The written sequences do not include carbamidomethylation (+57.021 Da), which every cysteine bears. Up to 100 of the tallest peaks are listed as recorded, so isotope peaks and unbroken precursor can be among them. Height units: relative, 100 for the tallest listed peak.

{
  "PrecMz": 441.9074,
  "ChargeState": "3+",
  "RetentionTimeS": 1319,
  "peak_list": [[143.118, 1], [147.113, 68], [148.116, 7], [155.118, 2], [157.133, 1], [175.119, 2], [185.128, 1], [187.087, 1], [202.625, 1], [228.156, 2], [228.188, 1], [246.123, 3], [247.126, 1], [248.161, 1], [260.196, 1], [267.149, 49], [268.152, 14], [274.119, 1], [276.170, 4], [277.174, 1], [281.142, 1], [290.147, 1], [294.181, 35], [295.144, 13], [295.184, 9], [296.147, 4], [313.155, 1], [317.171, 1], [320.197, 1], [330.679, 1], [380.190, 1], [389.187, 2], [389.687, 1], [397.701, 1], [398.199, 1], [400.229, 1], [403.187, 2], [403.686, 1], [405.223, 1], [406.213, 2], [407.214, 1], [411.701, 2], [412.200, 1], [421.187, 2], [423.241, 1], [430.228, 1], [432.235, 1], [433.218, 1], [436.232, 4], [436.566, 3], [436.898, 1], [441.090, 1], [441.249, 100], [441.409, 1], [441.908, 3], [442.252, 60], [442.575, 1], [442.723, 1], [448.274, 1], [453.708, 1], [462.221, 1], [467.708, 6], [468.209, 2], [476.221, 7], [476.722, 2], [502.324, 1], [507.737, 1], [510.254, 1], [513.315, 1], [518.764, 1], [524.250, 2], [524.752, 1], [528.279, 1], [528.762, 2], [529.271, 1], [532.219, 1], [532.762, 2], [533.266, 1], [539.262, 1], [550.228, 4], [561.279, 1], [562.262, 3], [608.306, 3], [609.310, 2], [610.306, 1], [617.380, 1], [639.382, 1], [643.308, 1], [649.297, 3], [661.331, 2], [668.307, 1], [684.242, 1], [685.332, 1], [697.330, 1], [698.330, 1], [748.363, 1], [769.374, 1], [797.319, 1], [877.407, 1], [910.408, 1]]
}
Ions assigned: 147.113 y1, 476.221 b8(2+), 148.116 y1 isotope, 467.708 b8-NH3(2+), 436.232 precursor-NH3(3+), 441.908 precursor(3+), 436.566 precursor-NH3(3+) isotope, 532.762 b9(2+), 411.701 b7(2+), 476.722 b8(2+) isotope, 524.250 b9-NH3(2+), 403.187 b7-NH3(2+), 468.209 b8-NH3(2+) isotope, 528.762 y9(2+), 155.118 b1, 533.266 b9(2+) isotope, 524.752 b9-NH3(2+) isotope, 403.686 b7-NH3(2+) isotope, 320.197 y5(2+), 502.324 y4, 185.128 internal-IA, 639.382 y5, 668.307 b6-NH3, 260.196 y2, 157.133 internal-IA-CO, 436.898 precursor-NH3(3+) 2nd isotope, 685.332 b6, 412.200 b7(2+) isotope, 539.262 b5-NH3, 380.190 internal-HEL
Proposed peptides: {"(+26)-KIAGCEHELLK": "good, 85%"}
PTMs: an acetaldehyde adduct on the N-terminus; Bond coverage: 7 of 10; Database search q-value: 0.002; Residues whose order the peaks leave open: A3-E6

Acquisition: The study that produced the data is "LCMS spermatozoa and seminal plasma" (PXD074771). Source species: Equus caballus. Sample conditions: material: seminal plasma. The digestion used trypsin. Instrument: Q Exactive HF (fragmentation by HCD).